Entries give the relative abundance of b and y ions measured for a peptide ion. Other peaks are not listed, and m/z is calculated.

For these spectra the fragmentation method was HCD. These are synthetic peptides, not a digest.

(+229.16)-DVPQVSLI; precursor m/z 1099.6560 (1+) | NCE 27
345.20=0.21 "b1"
431.29=0.01 "y4"
444.27=1.00 "b2"
541.32=0.06 "b3"
656.40=0.50 "y6"
669.38=0.34 "b4"
755.47=0.07 "y7"
768.45=0.64 "b5"
855.48=0.35 "b6"
968.56=0.41 "b7"

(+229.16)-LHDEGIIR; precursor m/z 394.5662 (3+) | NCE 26
175.12=0.25 "y1"
240.66=0.84 "b2^2"
288.20=0.25 "y2"
298.17=1.00 "b3^2"
343.25=0.53 "b1"
351.69=0.01 "y6^2"
362.70=0.38 "b4^2"
391.21=0.25 "b5^2"
401.29=0.12 "y3"
420.22=0.09 "y7^2"
447.75=0.03 "b6^2"
458.31=0.93 "y4"
480.31=0.30 "b2"
587.35=0.49 "y5"
595.34=0.11 "b3"
702.38=0.45 "y6"
781.40=0.08 "b5"
839.44=0.01 "y7"
894.49=0.03 "b6"

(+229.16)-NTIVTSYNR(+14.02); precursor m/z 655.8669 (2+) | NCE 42
189.13=1.00 "y1"
303.18=0.08 "y2"
344.21=0.61 "b1"
445.26=0.85 "b2"
553.27=0.11 "y4"
558.34=0.67 "b3"
654.32=0.16 "y5"
657.41=0.40 "b4"
753.39=0.18 "y6"
758.46=0.16 "b5"
845.49=0.12 "b6"
866.47=0.11 "y7"
967.52=0.10 "y8"
1008.56=0.01 "b7"
1122.60=0.03 "b8"

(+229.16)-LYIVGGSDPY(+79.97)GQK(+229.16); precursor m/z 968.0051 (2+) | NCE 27
343.25=0.22 "b1"
376.28=0.19 "y1"
504.33=0.02 "y2"
506.32=0.24 "b2"
561.36=0.06 "y3"
619.40=0.29 "b3"
718.47=0.34 "b4"
775.49=0.10 "b5"
796.88=0.02 "y12^2"
832.51=0.04 "b6"
901.44=1.00 "y5"
1016.47=0.05 "y6"
1034.57=0.77 "b8"
1103.50=0.04 "y7"
1160.52=0.06 "y8"
1217.54=0.19 "y9"
1316.61=0.11 "y10"
1429.69=0.04 "y11"
1559.73=0.03 "b12"
1592.76=0.05 "y12"

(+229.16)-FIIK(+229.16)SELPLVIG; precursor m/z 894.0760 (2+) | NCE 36
189.12=0.02 "y2"
377.24=0.08 "b1"
490.32=0.08 "b2"
498.33=0.03 "y5"
588.87=0.65 "b6^2"
603.41=0.06 "b3"
645.42=0.93 "b7^2"
693.94=0.41 "b8^2"
750.48=1.00 "b9^2"
800.02=0.44 "b10^2"
856.56=0.06 "b11^2"
960.66=0.04 "b4"
1047.70=0.03 "b5"
1176.74=0.17 "b6"
1184.75=0.01 "y9"
1289.82=0.15 "b7"
1297.83=0.01 "y10"
1499.96=0.03 "b9"
1599.03=0.01 "b10"

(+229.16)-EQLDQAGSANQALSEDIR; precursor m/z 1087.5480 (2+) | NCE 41
175.12=0.31 "y1"
288.20=1.00 "y2"
359.21=0.35 "b1"
403.23=0.06 "y3"
487.27=0.33 "b2"
600.36=0.08 "b3"
619.30=0.03 "y5"
715.38=0.34 "b4"
803.43=0.03 "y7"
843.44=0.12 "b5"
914.48=0.06 "b6"
931.48=0.01 "y8"
971.50=0.03 "b7"
1058.53=0.03 "b8"
1116.56=0.01 "y10"
1129.57=0.01 "b9"
1243.61=0.02 "b10"
1260.62=0.03 "y12"
1331.66=0.01 "y13"
1442.71=0.02 "b12"
1459.71=0.02 "y14"

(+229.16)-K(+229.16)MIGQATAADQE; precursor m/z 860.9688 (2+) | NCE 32
148.06=0.01 "y1"
276.12=0.07 "y2"
391.15=0.03 "y3"
462.18=0.01 "y4"
533.22=0.01 "y5"
544.34=0.35 "b6^2"
587.43=0.12 "b1"
594.86=0.55 "b7^2"
630.38=0.53 "b8^2"
665.90=0.31 "b9^2"
718.47=0.10 "b2"
723.41=1.00 "b10^2"
787.44=0.22 "b11^2"
831.55=0.11 "b3"
888.57=0.05 "b4"
1016.63=0.11 "b5"
1087.67=0.11 "b6"
1188.72=0.10 "b7"
1259.75=0.07 "b8"
1330.79=0.05 "b9"
1445.82=0.07 "b10"